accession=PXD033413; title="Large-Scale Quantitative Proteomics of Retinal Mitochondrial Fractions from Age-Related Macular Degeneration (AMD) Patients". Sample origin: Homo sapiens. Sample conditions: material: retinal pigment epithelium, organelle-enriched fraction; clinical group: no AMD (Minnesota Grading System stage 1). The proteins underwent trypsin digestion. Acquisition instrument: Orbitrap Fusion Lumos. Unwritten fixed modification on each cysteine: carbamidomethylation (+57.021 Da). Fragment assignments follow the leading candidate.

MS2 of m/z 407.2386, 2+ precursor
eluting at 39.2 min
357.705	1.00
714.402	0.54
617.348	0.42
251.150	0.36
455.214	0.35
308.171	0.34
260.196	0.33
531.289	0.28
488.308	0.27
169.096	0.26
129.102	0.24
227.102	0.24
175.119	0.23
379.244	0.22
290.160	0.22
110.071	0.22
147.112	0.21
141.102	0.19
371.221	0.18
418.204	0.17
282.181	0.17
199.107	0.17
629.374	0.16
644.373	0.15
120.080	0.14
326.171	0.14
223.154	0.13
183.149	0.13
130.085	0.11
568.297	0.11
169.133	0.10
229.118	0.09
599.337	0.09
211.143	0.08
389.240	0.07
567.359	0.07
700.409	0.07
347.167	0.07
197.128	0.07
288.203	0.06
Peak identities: y1 +K = 147.112; y2 +L = 260.196; y3 +E = 389.240; y4 +V = 488.308; y5 +E = 617.348; y6 +P = 714.402; y6^2 = 357.705; b2 +VP = 197.128; b3 +E = 326.171; y1-18 = 129.102; y1-17 = 130.085; y5-18 = 599.337; a2 = 169.133; int(PEVE) = 455.214; int(PEVEL) = 568.297
Candidate peptides: {"VPEVELK": "99%"}
PTMs: none | Chemical formula: C37H64N8O12 | Calculated mass: 812.4644 Da | Precursor error: -2.1 ppm | Explained intensity: 48% | Bonds covered: 6 of 6 | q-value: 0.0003 | Protein match: Adenosylhomocysteinase 3 (AHCYL2, Q96HN2) | Protein positions: 14-20